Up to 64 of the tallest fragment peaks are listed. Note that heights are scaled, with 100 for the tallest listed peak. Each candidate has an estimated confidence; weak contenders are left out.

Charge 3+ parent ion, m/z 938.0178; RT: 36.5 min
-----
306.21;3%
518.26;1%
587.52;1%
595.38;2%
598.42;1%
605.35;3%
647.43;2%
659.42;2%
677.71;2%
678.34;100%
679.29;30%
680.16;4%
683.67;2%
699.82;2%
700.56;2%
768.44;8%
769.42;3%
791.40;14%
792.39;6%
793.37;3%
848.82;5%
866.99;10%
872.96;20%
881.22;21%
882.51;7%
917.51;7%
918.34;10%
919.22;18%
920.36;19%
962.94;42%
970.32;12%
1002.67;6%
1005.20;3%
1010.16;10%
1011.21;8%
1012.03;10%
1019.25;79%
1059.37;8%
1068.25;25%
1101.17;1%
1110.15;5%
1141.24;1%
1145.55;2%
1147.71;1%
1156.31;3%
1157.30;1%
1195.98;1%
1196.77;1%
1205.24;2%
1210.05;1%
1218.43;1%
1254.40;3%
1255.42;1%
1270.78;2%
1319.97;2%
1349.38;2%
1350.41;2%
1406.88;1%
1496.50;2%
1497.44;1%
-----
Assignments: 306.21 = y2+, 678.34 = y5+, 791.40 = y6+, 920.36 = y7+, 605.35 = b4+, 768.44 = b5+, 1496.50 = b11+, 1068.25 = b17++, 917.51 = y16-H3PO4++, 1019.25 = b17-H3PO4++, 1205.24 = b20-H3PO4++, 1270.78 = b21-H3PO4++, 679.29 = y5+ M+1, 769.42 = b5+ M+1, 792.39 = y6+ M+1, 1497.44 = b11+ M+1
Potential peptides: {"[TMT6plex]-SNSSYLGS[Phospho]DEM[Oxidation]GS[Phospho]GDELPC[Carbamidomethyl]DMR": "highly likely, 90%"}
Mods: a TMT 6/10/11-plex tag on the N-terminus, phosphorylation on S8, oxidation on M11, phosphorylation on S13 and carbamidomethylation on C19
Molecular formula: C102[13C]4H169N28[15N]O50P2S3
Theoretical neutral mass: 2811.0315 Da
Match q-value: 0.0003
Protein: Phosphatidylinositol 3,4,5-trisphosphate-dependent Rac exchanger 1 protein (PREX1, Q8TCU6)

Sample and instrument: The sample under study is from Homo sapiens. Recorded for this sample: strain: ALL-5 primary acute lymphoblastic leukemia cells; material: cells (G1 phase, elutriated); health: acute lymphoblastic leukemia; medium: Iscove's Modified Dulbecco's Medium with supplements; extract: phosphopeptide enriched (TiO2 and Fe-NTA). Enzymatic digestion was performed using trypsin. Mass spectrometer: Orbitrap Fusion Lumos. MS2 resolution: low (0.5 m/z tolerance).